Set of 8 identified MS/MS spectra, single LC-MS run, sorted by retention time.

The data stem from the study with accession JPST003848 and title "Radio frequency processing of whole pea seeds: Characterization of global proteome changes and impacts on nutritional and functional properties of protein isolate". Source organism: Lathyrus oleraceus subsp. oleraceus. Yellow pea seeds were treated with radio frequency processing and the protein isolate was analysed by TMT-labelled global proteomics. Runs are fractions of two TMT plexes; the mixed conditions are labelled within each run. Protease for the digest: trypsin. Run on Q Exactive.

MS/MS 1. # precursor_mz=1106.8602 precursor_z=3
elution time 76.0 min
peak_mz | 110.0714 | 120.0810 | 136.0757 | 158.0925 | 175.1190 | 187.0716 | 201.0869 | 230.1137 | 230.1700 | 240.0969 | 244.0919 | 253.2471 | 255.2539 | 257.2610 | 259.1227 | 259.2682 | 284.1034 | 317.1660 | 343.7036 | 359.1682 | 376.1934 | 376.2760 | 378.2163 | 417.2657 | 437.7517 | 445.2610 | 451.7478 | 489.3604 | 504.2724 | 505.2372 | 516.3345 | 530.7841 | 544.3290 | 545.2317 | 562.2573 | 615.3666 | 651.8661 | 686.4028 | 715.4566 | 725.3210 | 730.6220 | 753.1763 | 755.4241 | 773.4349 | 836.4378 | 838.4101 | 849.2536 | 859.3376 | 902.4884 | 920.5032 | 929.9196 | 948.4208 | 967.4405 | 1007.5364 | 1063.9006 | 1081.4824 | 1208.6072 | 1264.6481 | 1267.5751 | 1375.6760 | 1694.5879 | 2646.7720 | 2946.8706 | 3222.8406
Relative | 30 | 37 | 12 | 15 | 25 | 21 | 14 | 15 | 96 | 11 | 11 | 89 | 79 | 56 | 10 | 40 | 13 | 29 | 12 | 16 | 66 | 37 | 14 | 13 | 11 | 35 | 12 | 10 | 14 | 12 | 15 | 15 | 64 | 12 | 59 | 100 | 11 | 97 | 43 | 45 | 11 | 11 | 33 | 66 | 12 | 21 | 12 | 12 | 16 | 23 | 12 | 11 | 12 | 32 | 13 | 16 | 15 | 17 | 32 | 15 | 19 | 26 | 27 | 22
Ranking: {"[+229.1629]-SQVAASFSAEGAGMGELTQWNELYGEGGSR": "99%"}
Modified residues: a TMT 6/10/11-plex tag on the N-terminus
Error: +3.8 ppm
Explained intensity: 59%
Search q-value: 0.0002
Neutral mass: 3317.559 Da
Labelled peaks: {"imm F": 120.0810, "imm Y": 136.0757, "y1-NH3": 158.0925, "y1": 175.1190, "internal-EG": 187.0716, "internal-AE": 201.0869, "internal-TQ": 230.1137, "cleaved tag": 230.1700, "internal-NE": 244.0919, "y4-NH3": 359.1682, "y4": 376.1934, "a2": 417.2657, "b2": 445.2610, "y5": 505.2372, "a3": 516.3345, "b3": 544.3290, "y6-NH3": 545.2317, "y6": 562.2573, "b4": 615.3666, "b5": 686.4028, "y7": 725.3210, "b6-H2O": 755.4241, "b6": 773.4349, "y8": 838.4101, "b7-H2O": 902.4884, "b7": 920.5032, "y9": 967.4405, "b8": 1007.5364, "y10": 1081.4824, "b11": 1264.6481, "y11": 1267.5751, "b13-NH3": 1375.6760}

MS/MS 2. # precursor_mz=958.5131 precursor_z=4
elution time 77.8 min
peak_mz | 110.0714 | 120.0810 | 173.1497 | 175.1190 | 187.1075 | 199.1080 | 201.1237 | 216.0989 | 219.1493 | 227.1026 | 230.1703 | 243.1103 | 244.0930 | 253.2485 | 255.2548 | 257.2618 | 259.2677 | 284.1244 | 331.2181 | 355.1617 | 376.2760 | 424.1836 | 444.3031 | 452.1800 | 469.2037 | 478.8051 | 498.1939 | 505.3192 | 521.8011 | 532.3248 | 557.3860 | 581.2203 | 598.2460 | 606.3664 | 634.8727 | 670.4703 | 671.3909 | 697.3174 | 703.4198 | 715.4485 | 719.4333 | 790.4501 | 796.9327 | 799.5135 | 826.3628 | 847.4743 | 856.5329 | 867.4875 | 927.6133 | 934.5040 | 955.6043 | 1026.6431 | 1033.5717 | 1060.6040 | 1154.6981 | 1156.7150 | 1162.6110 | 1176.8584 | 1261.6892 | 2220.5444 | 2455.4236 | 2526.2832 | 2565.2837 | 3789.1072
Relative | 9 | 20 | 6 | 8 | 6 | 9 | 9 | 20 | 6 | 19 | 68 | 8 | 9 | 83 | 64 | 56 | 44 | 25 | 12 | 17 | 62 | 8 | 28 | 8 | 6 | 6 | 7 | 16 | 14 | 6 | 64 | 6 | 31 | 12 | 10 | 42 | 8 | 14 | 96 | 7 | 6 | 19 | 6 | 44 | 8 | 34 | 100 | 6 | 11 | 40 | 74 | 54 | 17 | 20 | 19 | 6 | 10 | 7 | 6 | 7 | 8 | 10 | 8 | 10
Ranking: {"[+229.1629]-TLLIEGVAQNTNGSVFVPEGANEVEVSGSPTEK[+229.1629]": "90%"}
Modified residues: a TMT 6/10/11-plex tag on the N-terminus and a TMT 6/10/11-plex tag on K33
Error: +6.3 ppm
Explained intensity: 68%
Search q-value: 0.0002
Neutral mass: 3830.023 Da
Labelled peaks: {"imm F": 120.0810, "internal-SV": 187.1075, "internal-PT": 199.1080, "internal-NT": 216.0989, "internal-PE": 227.1026, "cleaved tag": 230.1703, "internal-QN": 243.1103, "internal-NE": 244.0930, "internal-PEG": 284.1244, "b1": 331.2181, "internal-PEGA": 355.1617, "y1": 376.2760, "b2": 444.3031, "internal-PEGAN": 469.2037, "y2": 505.3192, "b3": 557.3860, "internal-PEGANE": 598.2460, "y3": 606.3664, "b4": 670.4703, "y4": 703.4198, "y5": 790.4501, "b5": 799.5135, "y6": 847.4743, "b6": 856.5329, "a7": 927.6133, "y7": 934.5040, "b7": 955.6043, "b8": 1026.6431, "y8": 1033.5717, "b9": 1154.6981, "y9": 1162.6110, "y10": 1261.6892}

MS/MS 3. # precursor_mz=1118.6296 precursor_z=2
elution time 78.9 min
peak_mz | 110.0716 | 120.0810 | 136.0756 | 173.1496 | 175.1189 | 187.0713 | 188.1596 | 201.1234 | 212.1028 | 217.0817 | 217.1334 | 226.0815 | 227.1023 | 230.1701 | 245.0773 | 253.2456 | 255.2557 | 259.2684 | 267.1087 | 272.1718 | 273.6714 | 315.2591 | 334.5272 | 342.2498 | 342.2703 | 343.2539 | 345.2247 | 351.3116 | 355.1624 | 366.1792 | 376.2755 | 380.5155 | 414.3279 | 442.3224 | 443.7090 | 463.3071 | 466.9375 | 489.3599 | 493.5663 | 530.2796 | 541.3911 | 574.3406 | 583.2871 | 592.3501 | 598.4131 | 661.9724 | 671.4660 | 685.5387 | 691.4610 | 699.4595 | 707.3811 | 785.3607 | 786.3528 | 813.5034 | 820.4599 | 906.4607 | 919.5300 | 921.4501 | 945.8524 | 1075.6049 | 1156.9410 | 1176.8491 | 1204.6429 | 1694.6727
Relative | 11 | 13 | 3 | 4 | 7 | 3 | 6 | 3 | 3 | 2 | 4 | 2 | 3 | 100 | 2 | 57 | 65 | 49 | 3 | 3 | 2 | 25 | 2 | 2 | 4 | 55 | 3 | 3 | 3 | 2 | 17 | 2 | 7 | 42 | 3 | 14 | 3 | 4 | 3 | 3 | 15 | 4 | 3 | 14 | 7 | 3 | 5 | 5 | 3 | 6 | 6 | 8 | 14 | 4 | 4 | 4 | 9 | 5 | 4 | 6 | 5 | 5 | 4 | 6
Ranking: {"[+229.1629]-IVVGTNFDEIVLDESK[+229.1629]": "99%"}
Modified residues: a TMT 6/10/11-plex tag on the N-terminus and a TMT 6/10/11-plex tag on K16
Error: +1.9 ppm
Explained intensity: 52%
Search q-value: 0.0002
Neutral mass: 2235.245 Da
Labelled peaks: {"imm F": 120.0810, "cleaved tag": 230.1701, "a1": 315.2591, "b1": 343.2539, "y1": 376.2755, "a2": 414.3279, "b2": 442.3224, "y2": 463.3071, "b3": 541.3911, "y3-H2O": 574.3406, "y3": 592.3501, "b4": 598.4131, "a5": 671.4660, "b5": 699.4595, "y4": 707.3811, "b6": 813.5034, "y5": 820.4599, "y6": 919.5300, "b8": 1075.6049, "b9": 1204.6429}

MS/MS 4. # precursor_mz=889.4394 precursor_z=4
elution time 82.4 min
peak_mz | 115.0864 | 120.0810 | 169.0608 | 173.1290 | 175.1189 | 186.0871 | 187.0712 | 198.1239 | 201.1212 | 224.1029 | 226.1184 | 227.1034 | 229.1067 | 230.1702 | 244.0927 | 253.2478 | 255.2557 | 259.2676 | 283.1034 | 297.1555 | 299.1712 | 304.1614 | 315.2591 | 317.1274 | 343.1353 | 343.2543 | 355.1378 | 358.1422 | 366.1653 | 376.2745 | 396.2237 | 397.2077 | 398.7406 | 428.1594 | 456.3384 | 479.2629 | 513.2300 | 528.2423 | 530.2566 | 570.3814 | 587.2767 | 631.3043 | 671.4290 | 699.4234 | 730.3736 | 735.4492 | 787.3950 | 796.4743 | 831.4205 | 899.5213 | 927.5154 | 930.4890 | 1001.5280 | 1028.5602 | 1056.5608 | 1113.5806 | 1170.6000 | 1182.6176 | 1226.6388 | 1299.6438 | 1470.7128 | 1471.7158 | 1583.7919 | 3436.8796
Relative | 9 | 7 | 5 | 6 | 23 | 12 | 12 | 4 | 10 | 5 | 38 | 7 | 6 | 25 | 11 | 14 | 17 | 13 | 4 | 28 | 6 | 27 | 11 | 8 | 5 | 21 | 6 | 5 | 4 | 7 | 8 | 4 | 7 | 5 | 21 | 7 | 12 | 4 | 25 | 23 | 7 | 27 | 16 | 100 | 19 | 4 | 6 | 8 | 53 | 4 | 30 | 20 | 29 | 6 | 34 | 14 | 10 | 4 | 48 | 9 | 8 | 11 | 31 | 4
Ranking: {"[+229.1629]-LINEPMEGGEGNLLGQMAGGMPQAVTVTPEER": "99%"}
Modified residues: a TMT 6/10/11-plex tag on the N-terminus
Error: -3.7 ppm
Explained intensity: 85%
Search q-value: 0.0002
Neutral mass: 3553.728 Da
Labelled peaks: {"internal-EG-H2O": 169.0608, "internal-VT-CO": 173.1290, "y1": 175.1189, "internal-GQ": 186.0871, "internal-EG": 187.0712, "internal-PQ-CO": 198.1239, "internal-VT": 201.1212, "internal-PQ": 226.1184, "internal-EP": 227.1034, "cleaved tag": 230.1702, "internal-NE": 244.0927, "internal-PQA": 297.1555, "internal-LGQ": 299.1712, "y2": 304.1614, "a1": 315.2591, "internal-GQM": 317.1274, "b1": 343.2543, "internal-EPM": 358.1422, "internal-PQAV": 396.2237, "b2": 456.3384, "y4-NH3": 513.2300, "y4": 530.2566, "b3": 570.3814, "y5": 631.3043, "a4": 671.4290, "b4": 699.4234, "y6": 730.3736, "b5": 796.4743, "y7": 831.4205, "a6": 899.5213, "b6": 927.5154, "y8": 930.4890, "y9": 1001.5280, "a7": 1028.5602, "b7": 1056.5608, "b8": 1113.5806, "b9": 1170.6000, "y11": 1226.6388, "b10": 1299.6438, "b12": 1470.7128, "y14": 1471.7158, "b13": 1583.7919}

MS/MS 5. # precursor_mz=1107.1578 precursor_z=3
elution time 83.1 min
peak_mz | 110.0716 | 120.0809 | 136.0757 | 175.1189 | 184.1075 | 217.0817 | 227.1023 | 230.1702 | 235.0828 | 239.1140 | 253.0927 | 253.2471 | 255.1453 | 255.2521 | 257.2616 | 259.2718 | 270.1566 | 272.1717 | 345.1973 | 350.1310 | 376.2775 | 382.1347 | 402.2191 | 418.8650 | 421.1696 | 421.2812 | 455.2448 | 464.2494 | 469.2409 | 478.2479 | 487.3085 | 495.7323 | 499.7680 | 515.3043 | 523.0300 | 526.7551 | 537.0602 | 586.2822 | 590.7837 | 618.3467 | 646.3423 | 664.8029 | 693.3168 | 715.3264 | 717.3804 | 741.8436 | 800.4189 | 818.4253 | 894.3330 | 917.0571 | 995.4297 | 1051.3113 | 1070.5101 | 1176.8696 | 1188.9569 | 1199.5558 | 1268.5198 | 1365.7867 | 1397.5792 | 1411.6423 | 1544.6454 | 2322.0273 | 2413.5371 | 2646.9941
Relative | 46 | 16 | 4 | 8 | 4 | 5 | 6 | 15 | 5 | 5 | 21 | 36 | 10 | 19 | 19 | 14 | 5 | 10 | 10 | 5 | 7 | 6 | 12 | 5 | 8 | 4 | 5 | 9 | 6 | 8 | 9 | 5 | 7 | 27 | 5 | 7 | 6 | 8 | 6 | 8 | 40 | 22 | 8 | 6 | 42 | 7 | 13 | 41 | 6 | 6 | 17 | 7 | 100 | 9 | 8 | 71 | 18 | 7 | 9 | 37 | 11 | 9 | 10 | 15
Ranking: {"[+229.1629]-DGLMATHDEETAQFFEGTDVNC[+45.9877]VLC[+45.9877]PR": "90%"}
Neutral mass: 3318.452 Da
Labelled peaks: {"imm H": 110.0716, "imm F": 120.0809, "y1": 175.1189, "internal-TD": 217.0817, "cleaved tag": 230.1702, "internal-TH": 239.1140, "internal-HD": 253.0927, "y2-NH3": 255.1453, "y2": 272.1717, "b1": 345.1973, "internal-HDE": 382.1347, "b2": 402.2191, "y3": 421.1696, "b7-H2O^2": 469.2409, "b7^2": 478.2479, "a3": 487.3085, "b3": 515.3043, "b8-H2O^2": 526.7551, "a4": 618.3467, "b4": 646.3423, "b10^2": 664.8029, "b11^2": 715.3264, "b5": 717.3804, "b12-H2O^2": 741.8436, "b6-H2O": 800.4189, "b6": 818.4253, "y8": 995.4297, "b8": 1070.5101, "b9": 1199.5558, "y11": 1268.5198, "y12": 1397.5792, "b11-H2O": 1411.6423, "y13": 1544.6454}

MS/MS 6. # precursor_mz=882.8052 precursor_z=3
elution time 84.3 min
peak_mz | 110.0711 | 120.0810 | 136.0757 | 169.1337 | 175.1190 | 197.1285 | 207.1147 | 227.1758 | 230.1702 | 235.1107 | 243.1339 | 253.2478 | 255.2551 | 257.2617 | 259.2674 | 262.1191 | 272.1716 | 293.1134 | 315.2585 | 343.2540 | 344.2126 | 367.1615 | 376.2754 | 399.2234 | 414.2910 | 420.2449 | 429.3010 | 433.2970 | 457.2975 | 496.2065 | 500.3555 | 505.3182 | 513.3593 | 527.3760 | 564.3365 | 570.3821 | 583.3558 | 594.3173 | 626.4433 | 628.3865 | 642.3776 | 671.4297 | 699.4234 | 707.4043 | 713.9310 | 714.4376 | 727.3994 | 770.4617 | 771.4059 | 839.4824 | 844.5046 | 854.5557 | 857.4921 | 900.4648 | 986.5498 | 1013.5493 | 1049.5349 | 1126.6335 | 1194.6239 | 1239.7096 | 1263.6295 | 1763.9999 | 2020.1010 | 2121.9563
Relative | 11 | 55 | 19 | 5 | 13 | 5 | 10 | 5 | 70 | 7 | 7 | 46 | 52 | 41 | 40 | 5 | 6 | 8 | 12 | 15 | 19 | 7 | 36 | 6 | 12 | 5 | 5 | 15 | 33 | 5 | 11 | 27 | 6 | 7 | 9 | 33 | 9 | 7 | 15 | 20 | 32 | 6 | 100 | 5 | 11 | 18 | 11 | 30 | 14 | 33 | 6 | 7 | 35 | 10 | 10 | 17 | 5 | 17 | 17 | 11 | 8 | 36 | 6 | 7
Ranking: {"[+229.1629]-AIVDAPPGDEPVGLDMLYMGK[+229.1629]": "90%"}
Modified residues: a TMT 6/10/11-plex tag on the N-terminus and a TMT 6/10/11-plex tag on K21
Error: +3.3 ppm
Explained intensity: 29%
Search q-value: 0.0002
Neutral mass: 2645.394 Da
Labelled peaks: {"imm Y": 136.0757, "cleaved tag": 230.1702, "internal-PPGD": 367.1615, "y1": 376.2754, "internal-IVDA": 399.2234, "b2": 414.2910, "y2": 433.2970, "internal-PPGDE": 496.2065, "b3": 513.3593, "y3": 564.3365, "b4": 628.3865, "a5": 671.4297, "b5": 699.4234, "y4": 727.3994, "b10": 1194.6239}

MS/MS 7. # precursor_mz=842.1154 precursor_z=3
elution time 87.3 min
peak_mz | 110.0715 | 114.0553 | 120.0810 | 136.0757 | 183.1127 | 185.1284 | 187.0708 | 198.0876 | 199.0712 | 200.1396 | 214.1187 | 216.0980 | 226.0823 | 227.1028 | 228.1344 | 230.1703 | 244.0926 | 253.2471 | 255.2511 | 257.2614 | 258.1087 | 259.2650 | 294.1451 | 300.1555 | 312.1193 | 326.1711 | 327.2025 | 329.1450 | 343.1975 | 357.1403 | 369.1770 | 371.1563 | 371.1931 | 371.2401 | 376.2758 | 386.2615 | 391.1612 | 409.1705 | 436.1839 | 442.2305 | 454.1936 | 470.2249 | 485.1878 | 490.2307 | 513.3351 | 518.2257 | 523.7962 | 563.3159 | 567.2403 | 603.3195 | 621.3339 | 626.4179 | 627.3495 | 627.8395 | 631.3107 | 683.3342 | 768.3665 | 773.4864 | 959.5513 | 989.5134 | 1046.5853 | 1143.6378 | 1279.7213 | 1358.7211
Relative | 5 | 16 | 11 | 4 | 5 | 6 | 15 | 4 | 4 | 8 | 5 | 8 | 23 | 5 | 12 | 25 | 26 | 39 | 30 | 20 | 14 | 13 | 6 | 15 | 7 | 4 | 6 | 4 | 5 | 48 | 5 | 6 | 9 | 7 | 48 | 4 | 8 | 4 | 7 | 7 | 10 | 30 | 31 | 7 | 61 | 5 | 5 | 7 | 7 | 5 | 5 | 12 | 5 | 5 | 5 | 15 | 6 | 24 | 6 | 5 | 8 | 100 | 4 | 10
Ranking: {"[+42.0106]-AENLNVLADALSQPSGEFLHK[+229.1629]": "99%"}
Modified residues: acetylation on the N-terminus and a TMT 6/10/11-plex tag on K21
Error: +2.8 ppm
Explained intensity: 71%
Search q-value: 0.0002
Neutral mass: 2523.324 Da
Labelled peaks: {"imm H": 110.0715, "b1": 114.0553, "imm F": 120.0810, "internal-LA": 185.1284, "internal-AD": 187.0708, "internal-SQ-H2O": 198.0876, "internal-NL-CO": 200.1396, "internal-NV": 214.1187, "internal-SQ": 216.0980, "internal-EN-H2O": 226.0823, "internal-NL": 228.1344, "cleaved tag": 230.1703, "internal-EN": 244.0926, "internal-ADA": 258.1087, "internal-LAD": 300.1555, "internal-LNV": 327.2025, "a3": 329.1450, "b3": 357.1403, "internal-PSGE": 371.1563, "internal-LADA": 371.1931, "y1": 376.2758, "a4": 442.2305, "b4": 470.2249, "y2": 513.3351, "internal-PSGEF": 518.2257, "y7^2": 523.7962, "y8-H2O^2": 563.3159, "b5-NH3": 567.2403, "y3": 626.4179, "y9-H2O^2": 627.3495, "y9-NH3^2": 627.8395, "internal-PSGEFL": 631.3107, "b6": 683.3342, "y4": 773.4864, "y6": 959.5513, "y7": 1046.5853, "y8": 1143.6378, "y10": 1358.7211}

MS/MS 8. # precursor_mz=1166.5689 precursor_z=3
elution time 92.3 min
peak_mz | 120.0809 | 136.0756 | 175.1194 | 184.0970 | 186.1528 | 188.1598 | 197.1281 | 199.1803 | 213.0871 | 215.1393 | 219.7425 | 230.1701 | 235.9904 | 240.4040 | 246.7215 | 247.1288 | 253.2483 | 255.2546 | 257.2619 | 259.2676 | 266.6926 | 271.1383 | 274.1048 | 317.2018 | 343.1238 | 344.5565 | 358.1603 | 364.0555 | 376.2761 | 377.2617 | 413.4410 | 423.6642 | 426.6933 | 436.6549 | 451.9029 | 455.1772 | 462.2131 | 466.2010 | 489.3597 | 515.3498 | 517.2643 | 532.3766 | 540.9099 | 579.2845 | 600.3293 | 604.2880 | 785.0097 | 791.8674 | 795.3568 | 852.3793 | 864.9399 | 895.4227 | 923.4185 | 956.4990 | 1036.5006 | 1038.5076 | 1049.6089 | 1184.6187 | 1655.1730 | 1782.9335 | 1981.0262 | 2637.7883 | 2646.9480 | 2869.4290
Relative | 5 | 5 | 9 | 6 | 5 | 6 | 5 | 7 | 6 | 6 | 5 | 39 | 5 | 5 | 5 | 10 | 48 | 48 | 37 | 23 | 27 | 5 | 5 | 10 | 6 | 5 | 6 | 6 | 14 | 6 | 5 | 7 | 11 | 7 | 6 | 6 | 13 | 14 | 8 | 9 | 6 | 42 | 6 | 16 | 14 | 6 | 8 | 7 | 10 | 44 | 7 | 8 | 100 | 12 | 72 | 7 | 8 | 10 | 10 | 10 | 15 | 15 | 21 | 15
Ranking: {"[+229.1629]-SC[+45.9877]ISEGAIIEDTLLMGADYYETEADK[+229.1629]R": "90%"}
Neutral mass: 3496.685 Da
Labelled peaks: {"imm Y": 136.0756, "y1": 175.1194, "cleaved tag": 230.1701, "y2^2": 266.6926, "internal-SEG": 274.1048, "b1": 317.2018, "internal-IED": 358.1603, "b2": 466.2010, "y2-NH3": 515.3498, "y2": 532.3766, "b3": 579.2845, "b5": 795.3568, "b6": 852.3793, "a7": 895.4227, "b7": 923.4185, "b8": 1036.5006}